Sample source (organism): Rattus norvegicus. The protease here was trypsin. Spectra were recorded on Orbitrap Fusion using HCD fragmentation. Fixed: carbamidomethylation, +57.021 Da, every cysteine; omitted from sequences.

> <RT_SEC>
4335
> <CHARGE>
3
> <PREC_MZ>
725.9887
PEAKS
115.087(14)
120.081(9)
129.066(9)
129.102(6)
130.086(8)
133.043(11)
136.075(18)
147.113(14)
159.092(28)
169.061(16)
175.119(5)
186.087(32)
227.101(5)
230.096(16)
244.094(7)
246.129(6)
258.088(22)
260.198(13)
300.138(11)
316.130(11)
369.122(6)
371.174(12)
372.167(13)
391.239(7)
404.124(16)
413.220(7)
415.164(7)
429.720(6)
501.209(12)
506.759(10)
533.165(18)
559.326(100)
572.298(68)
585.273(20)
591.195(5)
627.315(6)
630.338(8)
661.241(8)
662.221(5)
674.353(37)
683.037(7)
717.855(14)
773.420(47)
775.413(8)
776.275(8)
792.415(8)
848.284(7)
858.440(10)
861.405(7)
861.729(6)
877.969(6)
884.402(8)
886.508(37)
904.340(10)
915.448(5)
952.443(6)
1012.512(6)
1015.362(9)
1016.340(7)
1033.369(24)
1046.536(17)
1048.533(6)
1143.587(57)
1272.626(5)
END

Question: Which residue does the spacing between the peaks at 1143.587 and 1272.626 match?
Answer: The observed gap, 129.039, agrees with the residue mass of glutamate (E), 129.043.

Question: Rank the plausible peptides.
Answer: GQWECDQEPCLVDPAMIK (prob. 0.99)

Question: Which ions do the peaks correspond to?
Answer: y1-H2O (129.102), y1-NH3 (130.086), imm C(cam) (133.043), y1 (147.113), imm W (159.092), b2-NH3 (169.061), b2 (186.087), int(EP) (227.101), int(PC-CO) (230.096), int(DQ) (244.094), int(PC) (258.088), y2 (260.198), int(PAM) (300.138), int(WE) (316.130), int(PCL) (371.174), b3 (372.167), y3 (391.239), int(CDQ) (404.124), int(PAMI) (413.220), int(DPAM) (415.164), b4 (501.209), int(ECDQ) (533.165), y5 (559.326), y10 2+ (572.298), int(PCLVD) (585.273), b5 (661.241), y6 (674.353), y7 (773.420), b6 (776.275), y8 (886.508), b8-H2O (1015.362), b8-NH3 (1016.340), b8 (1033.369), y9 (1046.536), y10 (1143.587), y11 (1272.626)

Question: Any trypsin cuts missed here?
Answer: No site was missed.